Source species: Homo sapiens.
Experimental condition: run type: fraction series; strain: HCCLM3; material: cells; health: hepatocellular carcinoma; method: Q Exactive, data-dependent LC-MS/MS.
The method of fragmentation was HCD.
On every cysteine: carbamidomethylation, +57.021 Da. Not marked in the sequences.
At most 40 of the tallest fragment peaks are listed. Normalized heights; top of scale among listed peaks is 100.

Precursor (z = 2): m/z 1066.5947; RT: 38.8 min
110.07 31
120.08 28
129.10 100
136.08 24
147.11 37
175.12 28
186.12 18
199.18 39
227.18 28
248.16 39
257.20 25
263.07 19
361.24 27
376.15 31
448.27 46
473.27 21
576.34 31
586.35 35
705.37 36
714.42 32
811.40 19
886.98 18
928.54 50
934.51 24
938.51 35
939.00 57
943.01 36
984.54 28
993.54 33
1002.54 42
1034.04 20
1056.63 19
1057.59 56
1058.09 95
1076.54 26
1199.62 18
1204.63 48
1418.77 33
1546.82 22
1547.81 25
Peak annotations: 147.11 -> y1; 248.16 -> y2; 361.24 -> y3; 448.27 -> y4; 576.34 -> y5; 705.37 -> y6; 1076.54 -> y9; 1204.63 -> y10; 1418.77 -> y12; 1546.82 -> y13; 938.51 -> y16++; 1002.54 -> y17++; 257.20 -> b2; 473.27 -> b4; 586.35 -> b5; 714.42 -> b6; 928.54 -> b8; 1056.63 -> b9; 943.01 -> b16++; 993.54 -> b17++; 129.10 -> y1-H2O; 934.51 -> b16-NH3++; 984.54 -> b17-H2O++; 1057.59 -> prec-H2O++; 1058.09 -> prec-NH3++; 939.00 -> y16++ 13C; 1547.81 -> y13 13C
Possible peptides:
1. KKSEIQTLKEEIEQSLTK (firm)
Chemical formula: C92H162N24O33
Mass error: +0.6 ppm
Matched intensity: 77%
Backbone bonds with an ion: 13 of 17
Measured neutral mass: 2131.175 Da
Order taken from the database: S3-E4, T7-L8, E10-I12